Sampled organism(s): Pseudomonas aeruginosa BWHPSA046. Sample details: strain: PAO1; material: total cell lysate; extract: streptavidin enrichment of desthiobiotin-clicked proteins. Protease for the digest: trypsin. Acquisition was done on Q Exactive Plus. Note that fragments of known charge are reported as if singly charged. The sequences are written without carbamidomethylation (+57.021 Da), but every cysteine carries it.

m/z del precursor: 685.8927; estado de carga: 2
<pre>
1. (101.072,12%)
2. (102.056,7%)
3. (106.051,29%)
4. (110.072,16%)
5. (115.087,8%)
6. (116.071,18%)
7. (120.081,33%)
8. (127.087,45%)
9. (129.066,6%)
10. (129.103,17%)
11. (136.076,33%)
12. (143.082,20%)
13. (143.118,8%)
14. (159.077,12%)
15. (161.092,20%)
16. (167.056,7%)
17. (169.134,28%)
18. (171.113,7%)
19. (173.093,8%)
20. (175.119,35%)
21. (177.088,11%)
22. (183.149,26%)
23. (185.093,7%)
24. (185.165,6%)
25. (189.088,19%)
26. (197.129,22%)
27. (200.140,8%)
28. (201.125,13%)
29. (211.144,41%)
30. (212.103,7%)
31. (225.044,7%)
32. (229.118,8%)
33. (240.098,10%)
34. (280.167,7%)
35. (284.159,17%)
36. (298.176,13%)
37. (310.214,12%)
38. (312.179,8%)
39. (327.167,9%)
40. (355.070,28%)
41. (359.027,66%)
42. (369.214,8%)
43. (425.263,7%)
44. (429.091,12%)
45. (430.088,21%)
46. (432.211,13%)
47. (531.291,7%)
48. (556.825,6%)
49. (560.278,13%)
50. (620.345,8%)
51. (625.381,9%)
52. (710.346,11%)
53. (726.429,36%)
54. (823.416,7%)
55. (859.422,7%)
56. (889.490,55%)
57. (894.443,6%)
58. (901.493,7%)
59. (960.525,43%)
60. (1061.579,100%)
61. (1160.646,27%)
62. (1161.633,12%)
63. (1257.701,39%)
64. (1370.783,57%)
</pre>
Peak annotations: y1 175.119 | y2 312.179 | y3 425.263 | y5 625.381 | y6 726.429 | y7 889.490 | y8 960.525 | y9 1061.579 | y9 2+ 531.291 | y10 1160.646 | y11 1257.701 | b2 211.144 | b3 310.214 | y11-H2O 2+ 620.345 | a2 183.149 | p 1370.783 | int. TS-CO 161.092 | int. PV-CO 169.134 | int. TA 173.093 | int. TS 189.088 | int. PV 197.129 | int. VT 201.125 | int. PVT-H2O 280.167 | int. PVT 298.176 | int. PVTA 369.214 | imm. H 110.072 | imm. Y 136.076
Proposed peptides:
1. LPVTAYTSILHR	99%
Mods: none; Chemical formula: C63H103N17O17; Precursor error: -0.7 ppm; Bond coverage: 10 of 11; Protein match: Succinate dehydrogenase cytochrome b556 subunit (sdhC, A0A0A8RQD1); Protein's organism: Pseudomonas aeruginosa